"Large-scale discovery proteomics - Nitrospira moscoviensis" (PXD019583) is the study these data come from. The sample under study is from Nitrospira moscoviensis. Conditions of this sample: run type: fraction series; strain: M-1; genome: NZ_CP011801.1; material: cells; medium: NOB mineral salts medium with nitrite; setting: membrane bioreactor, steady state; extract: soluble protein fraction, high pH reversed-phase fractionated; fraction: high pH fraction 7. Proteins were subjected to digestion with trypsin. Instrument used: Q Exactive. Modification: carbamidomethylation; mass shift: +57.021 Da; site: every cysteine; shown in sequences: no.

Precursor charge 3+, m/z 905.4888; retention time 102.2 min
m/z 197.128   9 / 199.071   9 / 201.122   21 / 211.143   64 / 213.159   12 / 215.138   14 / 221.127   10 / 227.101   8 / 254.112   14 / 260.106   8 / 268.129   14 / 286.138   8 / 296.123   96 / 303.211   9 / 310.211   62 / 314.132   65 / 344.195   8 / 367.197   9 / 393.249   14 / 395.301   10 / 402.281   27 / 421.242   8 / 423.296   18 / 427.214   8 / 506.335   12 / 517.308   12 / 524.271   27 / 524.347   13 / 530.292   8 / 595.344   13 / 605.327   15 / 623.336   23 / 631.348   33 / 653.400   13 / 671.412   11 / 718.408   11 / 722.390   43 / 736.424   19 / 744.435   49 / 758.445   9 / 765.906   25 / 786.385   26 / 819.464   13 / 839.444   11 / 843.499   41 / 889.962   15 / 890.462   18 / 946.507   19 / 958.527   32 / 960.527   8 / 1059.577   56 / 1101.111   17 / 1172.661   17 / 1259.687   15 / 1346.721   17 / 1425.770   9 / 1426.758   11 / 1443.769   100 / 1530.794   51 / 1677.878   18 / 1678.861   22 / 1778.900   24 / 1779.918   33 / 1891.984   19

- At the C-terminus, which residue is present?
  Arginine, R.

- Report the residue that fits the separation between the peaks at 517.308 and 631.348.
  The spacing of 114.040 matches asparagine (N), whose residue mass is 114.043.

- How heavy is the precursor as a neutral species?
  By the relation M = (m/z − 1.00728) × 3, M is 2713.445 Da.

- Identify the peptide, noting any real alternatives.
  {"SLPSEPLVLTFSPSSLTDVLNDVKR": "near certain, 99%"}

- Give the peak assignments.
  - 197.128: LT-H2O internal
- 201.122: b2
- 211.143: LP internal
- 213.159: LV internal
- 215.138: LT internal
- 227.101: EP internal
- 296.123: PSE-H2O internal
- 303.211: y2
- 310.211: PLV internal
- 314.132: PSE internal
- 367.197: b4-H2O
- 402.281: y3
- 423.296: PLVL internal
- 427.214: LPSE internal
- 517.308: y4
- 524.271: PSEPL internal
- 530.292: y9(2+)
- 623.336: PSEPLV internal
- 631.348: y5
- 671.412: PLVLTF internal
- 722.390: y13(2+)
- 744.435: y6
- 765.906: y14(2+)
- 839.444: y15(2+)
- 843.499: y7
- 889.962: y16(2+)
- 890.462: y16(2+) isotope
- 946.507: y17(2+)
- 958.527: y8
- 1059.577: y9
- 1101.111: y20(2+)
- 1172.661: y10
- 1259.687: y11
- 1346.721: y12
- 1425.770: y13-H2O
- 1426.758: y13-NH3
- 1443.769: y13
- 1530.794: y14
- 1677.878: y15
- 1778.900: y16
- 1779.918: y16 isotope
- 1891.984: y17

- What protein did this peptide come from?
  ABC-type transport system periplasmic binding protein (NITMOv2_1427, A0A0K2GAE3), residues 109 to 133.

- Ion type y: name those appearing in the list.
  y2, y3, y4, y5, y6, y7, y8, y9, y10, y11, y12, y13, y14, y15, y16, y17 and y20.

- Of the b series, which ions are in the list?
  b2.

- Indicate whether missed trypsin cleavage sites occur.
  The count is 1, after K24.